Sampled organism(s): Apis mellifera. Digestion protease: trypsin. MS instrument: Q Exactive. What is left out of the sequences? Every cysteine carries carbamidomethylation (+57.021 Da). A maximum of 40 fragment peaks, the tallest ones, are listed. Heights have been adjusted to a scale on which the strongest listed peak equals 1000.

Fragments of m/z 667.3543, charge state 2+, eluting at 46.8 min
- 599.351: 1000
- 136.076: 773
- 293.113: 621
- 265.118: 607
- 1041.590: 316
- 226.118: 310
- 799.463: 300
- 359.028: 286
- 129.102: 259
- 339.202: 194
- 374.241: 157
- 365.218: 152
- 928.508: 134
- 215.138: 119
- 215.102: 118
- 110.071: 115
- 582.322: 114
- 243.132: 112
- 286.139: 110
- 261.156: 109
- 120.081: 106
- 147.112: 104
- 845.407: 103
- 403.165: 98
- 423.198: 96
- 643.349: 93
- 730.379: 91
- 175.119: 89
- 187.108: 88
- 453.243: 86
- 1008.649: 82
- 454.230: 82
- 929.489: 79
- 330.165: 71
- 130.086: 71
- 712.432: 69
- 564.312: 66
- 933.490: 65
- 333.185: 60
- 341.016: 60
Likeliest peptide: YELESLPQLNK
Assignment confidence: 99%
PTMs: none; Theoretical neutral mass: 1332.6925 Da; Intensity explained: 73%; Backbone bonds with an ion: 8 of 10; From protein: Uncharacterized protein LOC408695 (LOC408695, A0A7M7R306); Measured neutral mass: 1332.694 Da
Peak assignments: 599.35: y5 | 136.08: immonium Y | 293.11: b2 | 265.12: a2 | 1041.59: y9 | 226.12: internal PQ | 799.46: y7 | 129.10: y1-18 | 339.20: internal LPQ | 374.24: y3 | 928.51: y8 | 215.14: internal EL-28 | 582.32: y5-17 | 243.13: internal EL | 261.16: y2 | 147.11: y1 | 453.24: internal PQLN | 330.17: internal LES | 130.09: y1-17 | 712.43: y6